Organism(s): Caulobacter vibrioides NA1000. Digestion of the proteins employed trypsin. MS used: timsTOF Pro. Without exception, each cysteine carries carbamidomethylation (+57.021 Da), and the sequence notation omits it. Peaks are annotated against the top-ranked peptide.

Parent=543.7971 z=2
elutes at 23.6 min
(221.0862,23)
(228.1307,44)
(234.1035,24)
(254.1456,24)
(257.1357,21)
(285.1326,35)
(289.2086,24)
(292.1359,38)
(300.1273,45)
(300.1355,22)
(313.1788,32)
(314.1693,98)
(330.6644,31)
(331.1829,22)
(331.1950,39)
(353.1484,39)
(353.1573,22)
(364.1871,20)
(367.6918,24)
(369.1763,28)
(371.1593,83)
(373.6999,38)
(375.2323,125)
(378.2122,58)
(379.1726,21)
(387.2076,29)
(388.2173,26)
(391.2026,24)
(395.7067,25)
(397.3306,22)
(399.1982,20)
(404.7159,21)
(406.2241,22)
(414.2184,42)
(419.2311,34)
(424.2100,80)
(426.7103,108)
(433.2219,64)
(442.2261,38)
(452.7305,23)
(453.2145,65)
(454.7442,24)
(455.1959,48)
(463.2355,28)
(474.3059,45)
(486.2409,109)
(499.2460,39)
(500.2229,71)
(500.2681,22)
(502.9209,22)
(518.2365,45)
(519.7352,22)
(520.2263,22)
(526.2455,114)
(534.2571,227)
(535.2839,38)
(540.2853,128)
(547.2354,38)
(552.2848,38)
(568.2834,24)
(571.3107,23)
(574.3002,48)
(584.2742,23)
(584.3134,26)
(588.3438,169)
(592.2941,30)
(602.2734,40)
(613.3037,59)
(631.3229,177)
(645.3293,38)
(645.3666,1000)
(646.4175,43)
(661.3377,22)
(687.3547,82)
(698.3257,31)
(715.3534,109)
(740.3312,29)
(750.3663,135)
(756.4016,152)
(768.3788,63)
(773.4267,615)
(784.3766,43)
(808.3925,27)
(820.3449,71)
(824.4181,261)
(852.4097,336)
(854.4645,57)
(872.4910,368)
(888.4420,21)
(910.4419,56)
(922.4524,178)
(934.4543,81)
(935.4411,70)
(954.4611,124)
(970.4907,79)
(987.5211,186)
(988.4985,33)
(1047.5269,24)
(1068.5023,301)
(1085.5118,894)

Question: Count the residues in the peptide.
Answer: 10 residues long.

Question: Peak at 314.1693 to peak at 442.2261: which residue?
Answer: That is a gap of 128.0568, so it matches glutamine (Q) (residue mass 128.0586).

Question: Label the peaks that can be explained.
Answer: 375.2323: y3 | 474.3059: y4 | 588.3438: y5 | 645.3666: y6 | 773.4267: y7 | 872.4910: y8 | 987.5211: y9 | 314.1693: b3 | 442.2261: b4 | 499.2460: b5 | 613.3037: b6 | 571.3107: y5-NH3 | 756.4016: y7-NH3 | 378.2122: y7-H2O++ | 970.4907: y9-NH3 | 535.2839: parent-NH3++ | 300.1273: int QGN | 399.1982: int VQGN

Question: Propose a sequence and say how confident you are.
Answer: VDVQGNVSLR
Confidence: very high
Not ruled out: -

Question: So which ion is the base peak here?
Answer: mz=645.3666; ion=y6; description=the last 6 residues (GNVSLR), charge 1+

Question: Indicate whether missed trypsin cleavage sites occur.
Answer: Zero.